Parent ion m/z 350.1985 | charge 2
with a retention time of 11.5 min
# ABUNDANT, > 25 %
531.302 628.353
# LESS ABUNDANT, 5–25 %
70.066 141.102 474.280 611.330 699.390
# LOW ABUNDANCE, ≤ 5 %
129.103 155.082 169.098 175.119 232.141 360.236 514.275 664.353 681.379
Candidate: APGGGGKR [confident]
Modified residues: none
Error: +0.1 ppm
Intensity explained: 94%
From protein: LIM and SH3 domain protein 1 (LASP1, Q14847)
Location: 199-206
Taxon: Homo sapiens
Observed mass: 698.382 Da
Order taken from the database: G6-K7
Ions assigned:
ion	m/z
y7	628.353
y6	531.302
prec	699.390
immonium P	70.066
a2	141.102
y7-NH3	611.330
y5	474.280
b2	169.098
y3	360.236
y6-NH3	514.275
PG internal	155.082
y1	175.119

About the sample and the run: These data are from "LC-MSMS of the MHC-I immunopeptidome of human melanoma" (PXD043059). The sample material stems from Homo sapiens. Sample conditions: extract: MHC class I immunoprecipitated peptides. Proteolytic digestion was not part of the sample preparation. Spectra were acquired on orbitrap.